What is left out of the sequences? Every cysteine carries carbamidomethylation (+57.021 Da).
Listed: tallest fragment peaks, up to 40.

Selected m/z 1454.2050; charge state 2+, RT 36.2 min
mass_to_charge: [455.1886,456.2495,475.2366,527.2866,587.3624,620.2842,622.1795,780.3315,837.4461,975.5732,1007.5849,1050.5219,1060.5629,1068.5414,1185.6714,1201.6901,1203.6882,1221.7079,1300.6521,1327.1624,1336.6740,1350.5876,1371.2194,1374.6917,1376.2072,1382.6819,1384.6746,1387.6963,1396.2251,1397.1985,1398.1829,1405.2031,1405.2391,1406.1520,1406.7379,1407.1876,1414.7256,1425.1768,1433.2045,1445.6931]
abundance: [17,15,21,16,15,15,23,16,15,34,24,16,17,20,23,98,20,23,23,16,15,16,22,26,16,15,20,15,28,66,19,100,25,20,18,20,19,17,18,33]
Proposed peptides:
  SGYFPSSSVKPCPVDGRPPIS(+79.97)RPPSR | outside chance, 35%
  SGYFPSSSVKPCPVDGRPPISRPPS(+79.97)R | outside chance, 15%
Same sequence; the site is what is uncertain.
Assignments, taking the likeliest candidate: 455.19 [b4], 456.25 [y4], 1068.54 [y9-18], 1201.69 [y11-98], 1300.65 [y23(2+)], 1405.20 [precursor-98(2+)], 1445.69 [precursor-17(2+)]

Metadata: Sample organism: Homo sapiens. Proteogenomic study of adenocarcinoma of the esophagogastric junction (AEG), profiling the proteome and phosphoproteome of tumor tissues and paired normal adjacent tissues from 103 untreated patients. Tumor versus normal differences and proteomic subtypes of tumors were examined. Digest: trypsin. The spectra were recorded on autoflex.